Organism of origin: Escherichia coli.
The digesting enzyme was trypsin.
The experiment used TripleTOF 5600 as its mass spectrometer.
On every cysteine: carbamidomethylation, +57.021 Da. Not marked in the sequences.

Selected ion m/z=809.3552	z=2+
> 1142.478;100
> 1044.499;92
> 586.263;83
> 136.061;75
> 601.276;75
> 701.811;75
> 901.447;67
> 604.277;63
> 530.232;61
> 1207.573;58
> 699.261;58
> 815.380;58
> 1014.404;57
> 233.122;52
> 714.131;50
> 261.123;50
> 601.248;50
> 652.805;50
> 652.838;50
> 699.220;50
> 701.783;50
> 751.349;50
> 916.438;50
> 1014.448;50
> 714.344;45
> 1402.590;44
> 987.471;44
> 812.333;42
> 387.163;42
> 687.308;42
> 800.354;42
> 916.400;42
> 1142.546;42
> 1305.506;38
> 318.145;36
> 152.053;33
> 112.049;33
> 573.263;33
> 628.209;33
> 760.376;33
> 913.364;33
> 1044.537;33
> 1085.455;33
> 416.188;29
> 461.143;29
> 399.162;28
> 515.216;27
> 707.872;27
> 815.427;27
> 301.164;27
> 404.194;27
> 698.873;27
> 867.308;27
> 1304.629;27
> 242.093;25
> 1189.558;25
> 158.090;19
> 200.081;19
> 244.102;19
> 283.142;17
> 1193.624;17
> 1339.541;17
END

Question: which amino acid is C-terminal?
The residue is arginine (R).

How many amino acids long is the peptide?
17 residues long.

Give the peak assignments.
1142.478 → y12
1044.499 → y12-H3PO4
586.263 → b7-H2O
601.276 → y7-H3PO4
701.811 → y14^2
901.447 → b10-H2O
604.277 → b7
530.232 → y6-H3PO4
1207.573 → y13-H3PO4
261.123 → int PY
652.805 → y14-H3PO4^2
916.438 → y10-H3PO4
714.344 → y8-H3PO4
1402.590 → y14
987.471 → y11-H3PO4
812.333 → y8
687.308 → b8-H2O
800.354 → precursor-H2O^2
318.145 → int PYG
628.209 → y6
913.364 → y9
1085.455 → y11
416.188 → y4-H3PO4
515.216 → b6-H2O
301.164 → y3-H3PO4
1304.629 → y14-H3PO4
158.090 → y1-NH3

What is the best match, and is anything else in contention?
#1 GGTPYGATTIAGGDGS(+79.97)R	0.99

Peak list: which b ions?
b7.

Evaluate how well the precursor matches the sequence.
That is an error of +7.8 ppm, since the calculated m/z is 809.3489.